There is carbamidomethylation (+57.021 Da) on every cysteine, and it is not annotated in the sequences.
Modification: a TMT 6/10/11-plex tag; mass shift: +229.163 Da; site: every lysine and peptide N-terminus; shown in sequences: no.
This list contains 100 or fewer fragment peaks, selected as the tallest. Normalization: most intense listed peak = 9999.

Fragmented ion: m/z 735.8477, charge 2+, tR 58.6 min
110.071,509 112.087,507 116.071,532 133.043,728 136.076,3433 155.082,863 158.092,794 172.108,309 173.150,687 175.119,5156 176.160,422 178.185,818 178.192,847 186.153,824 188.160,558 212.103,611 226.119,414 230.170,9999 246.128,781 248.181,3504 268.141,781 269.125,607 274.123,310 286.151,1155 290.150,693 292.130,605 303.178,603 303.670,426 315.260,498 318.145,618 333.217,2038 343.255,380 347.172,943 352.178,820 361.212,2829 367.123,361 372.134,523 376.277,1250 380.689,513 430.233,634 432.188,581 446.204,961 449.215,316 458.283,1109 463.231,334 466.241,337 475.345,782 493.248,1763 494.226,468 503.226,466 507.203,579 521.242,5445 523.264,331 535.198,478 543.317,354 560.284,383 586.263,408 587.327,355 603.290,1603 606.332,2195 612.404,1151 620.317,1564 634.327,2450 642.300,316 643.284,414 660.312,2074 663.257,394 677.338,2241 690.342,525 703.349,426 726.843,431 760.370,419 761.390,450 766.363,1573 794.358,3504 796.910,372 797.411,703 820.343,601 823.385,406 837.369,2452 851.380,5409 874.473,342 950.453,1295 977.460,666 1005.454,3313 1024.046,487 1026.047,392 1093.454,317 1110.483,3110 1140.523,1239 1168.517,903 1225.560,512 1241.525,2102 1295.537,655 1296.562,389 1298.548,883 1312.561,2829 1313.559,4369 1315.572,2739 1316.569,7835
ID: MCICGPGYQR
Reliability: 0.99
Backbone bonds with an ion: 9 of 9
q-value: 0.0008
Measured neutral mass: 1469.681 Da
Cleavage: one end was not made by the enzyme
Residues whose order the peaks leave open: none
Explained peaks:
whole tag	230.17
b2	521.24
b5	851.38
y1	175.12
b4	794.36
imm. Y	136.08
b7	1005.45
y9	1110.48
b1	361.21
y7	837.37
b3	634.33
y6	677.34
a3	606.33
y6-NH3	660.31
a1	333.22
a2	493.25
y5-NH3	603.29
a4	766.36
y5	620.32
y8	950.45
a8	1140.52
y2-NH3	286.15
internal-PGYQ	446.20
b8	1168.52
internal-GP	155.08
y1-NH3	158.09
internal-CI-CO	246.13
imm. C(cam)	133.04
a7	977.46
internal-PGY	318.15
internal-GPG	212.10
internal-YQ	292.13
y2	303.18
y7-NH3	820.34
internal-CGPG	372.13
imm. R-NH3	112.09
p-H2O²⁺	726.84
a5	823.39
y3	466.24
y4	523.26
y9-NH3	1093.45
y3-NH3	449.22
internal-CI	274.12

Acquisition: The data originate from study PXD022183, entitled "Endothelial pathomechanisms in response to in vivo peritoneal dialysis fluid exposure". Derived from Homo sapiens. The sample was digested using trypsin. Instrument: Q Exactive; fragmentation: HCD.